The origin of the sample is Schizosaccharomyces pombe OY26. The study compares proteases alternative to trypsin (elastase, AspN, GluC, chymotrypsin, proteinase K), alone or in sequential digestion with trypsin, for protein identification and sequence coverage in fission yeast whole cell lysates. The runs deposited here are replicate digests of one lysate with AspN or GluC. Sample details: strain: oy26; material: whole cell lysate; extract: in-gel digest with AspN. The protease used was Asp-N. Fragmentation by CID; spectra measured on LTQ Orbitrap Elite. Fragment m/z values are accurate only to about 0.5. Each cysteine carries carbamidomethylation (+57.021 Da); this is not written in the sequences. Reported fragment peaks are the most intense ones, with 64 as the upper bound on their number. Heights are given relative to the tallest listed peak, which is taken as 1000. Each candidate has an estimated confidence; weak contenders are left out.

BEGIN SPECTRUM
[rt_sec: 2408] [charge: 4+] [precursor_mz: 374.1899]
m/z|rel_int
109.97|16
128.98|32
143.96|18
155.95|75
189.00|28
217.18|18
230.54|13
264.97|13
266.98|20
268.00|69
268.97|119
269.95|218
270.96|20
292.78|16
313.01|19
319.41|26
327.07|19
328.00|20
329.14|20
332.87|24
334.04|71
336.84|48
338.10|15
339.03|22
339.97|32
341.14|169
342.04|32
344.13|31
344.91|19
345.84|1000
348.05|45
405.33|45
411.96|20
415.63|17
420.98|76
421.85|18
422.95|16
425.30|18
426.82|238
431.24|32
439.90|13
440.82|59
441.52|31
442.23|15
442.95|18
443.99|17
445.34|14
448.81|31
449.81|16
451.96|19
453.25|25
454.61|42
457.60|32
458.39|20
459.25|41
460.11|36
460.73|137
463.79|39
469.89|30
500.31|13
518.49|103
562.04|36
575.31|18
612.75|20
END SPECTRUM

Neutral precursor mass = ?
Neutral mass = 4 × (m/z − 1.00728) = 1492.730 Da.

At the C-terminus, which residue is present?
H = histidine.

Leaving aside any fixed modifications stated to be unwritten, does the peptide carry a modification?
No modification to report.

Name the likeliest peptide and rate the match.
DTKNPEKYFSKH (prob. 0.99)

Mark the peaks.
345.84: y8³⁺, 426.82: y10³⁺, 341.14: y5²⁺, 460.73: y7-H2O²⁺ or y11³⁺, 518.49: y8²⁺ or y4, 155.95: y1, 405.33: y6²⁺, 459.25: b4, 469.89: y7²⁺

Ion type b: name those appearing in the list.
b4.

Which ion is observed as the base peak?
m/z 345.84 is assigned as y8³⁺, that is, the last 8 residues (PEKYFSKH), charge 3+.